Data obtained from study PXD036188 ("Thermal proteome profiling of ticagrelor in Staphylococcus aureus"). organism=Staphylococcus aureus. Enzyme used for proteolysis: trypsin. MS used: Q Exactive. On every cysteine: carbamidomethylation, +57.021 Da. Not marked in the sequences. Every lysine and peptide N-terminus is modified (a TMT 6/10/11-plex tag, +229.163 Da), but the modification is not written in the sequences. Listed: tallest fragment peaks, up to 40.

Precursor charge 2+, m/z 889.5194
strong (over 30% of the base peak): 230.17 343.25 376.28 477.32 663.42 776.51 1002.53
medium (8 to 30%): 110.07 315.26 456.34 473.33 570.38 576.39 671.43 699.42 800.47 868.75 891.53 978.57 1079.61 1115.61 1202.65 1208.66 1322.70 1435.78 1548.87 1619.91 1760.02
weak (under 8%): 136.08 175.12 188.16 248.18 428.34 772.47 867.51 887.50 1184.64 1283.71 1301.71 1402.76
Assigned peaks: 230.17 [tag ion]; 315.26 [a(1)]; 343.25 [b(1)]; 376.28 [y(1)]; 428.34 [a(2)]; 456.34 [b(2)]; 477.32 [y(2)]; 570.38 [b(3)]; 576.39 [y(3)]; 663.42 [y(4)]; 671.43 [a(4)]; 699.42 [b(4)]; 772.47 [a(5)]; 776.51 [y(5)]; 800.47 [b(5)]; 887.50 [b(6)]; 891.53 [y(6)]; 978.57 [y(7)]; 1002.53 [b(7)]; 1079.61 [y(8)]; 1115.61 [b(8)]; 1184.64 [b(9)-H2O]; 1202.65 [b(9)]; 1208.66 [y(9)]; 1283.71 [b(10)-H2O]; 1301.71 [b(10)]; 1322.70 [y(10)]; 1402.76 [b(11)]; 1435.78 [y(11)]
Peptide call: LLNETSDISVTK, 99%
Modified residues: only the fixed ones
Chemical formula: C72[13C]8H138N16[15N]2O26
Theoretical neutral mass: 1777.0239 Da
Error: +0.2 ppm
Intensity explained: 86%
Backbone bonds with an ion: 11 of 11
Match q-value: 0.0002
Neutral mass: 1777.024 Da